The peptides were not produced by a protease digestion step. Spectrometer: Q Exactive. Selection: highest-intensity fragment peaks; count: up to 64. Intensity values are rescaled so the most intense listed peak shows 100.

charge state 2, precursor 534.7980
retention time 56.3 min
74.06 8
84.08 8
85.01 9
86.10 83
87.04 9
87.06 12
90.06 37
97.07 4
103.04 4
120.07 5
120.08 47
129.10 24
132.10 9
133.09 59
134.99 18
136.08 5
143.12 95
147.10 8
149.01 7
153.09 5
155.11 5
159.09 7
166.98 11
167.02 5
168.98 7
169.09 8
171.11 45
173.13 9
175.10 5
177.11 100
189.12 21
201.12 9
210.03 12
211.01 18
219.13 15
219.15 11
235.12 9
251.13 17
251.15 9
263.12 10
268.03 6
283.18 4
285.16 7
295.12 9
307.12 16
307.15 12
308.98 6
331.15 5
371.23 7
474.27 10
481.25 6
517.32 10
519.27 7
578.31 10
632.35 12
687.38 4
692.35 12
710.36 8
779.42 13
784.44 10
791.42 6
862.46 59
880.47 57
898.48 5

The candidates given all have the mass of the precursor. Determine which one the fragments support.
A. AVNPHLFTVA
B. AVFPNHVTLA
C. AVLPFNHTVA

AVNPHLFTVA, labeled A. In terms of matched b and y ions, the counts are 11 for A, 3 for B and 6 for C.

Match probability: 99%
Fragment matches: immonium T (74.06), immonium L/I (86.10), immonium N (87.06), y1 (90.06), immonium F (120.08), a2 (143.12), b2 (171.11), TV-CO internal (173.13), y2 (189.12), TV internal (201.12), PH internal (235.12), HL internal (251.15), b3 (285.16), b5 (519.27), b6 (632.35), y6 (687.38), b7 (779.42), y7 (784.44), b8-H2O (862.46), b8 (880.47), y8 (898.48)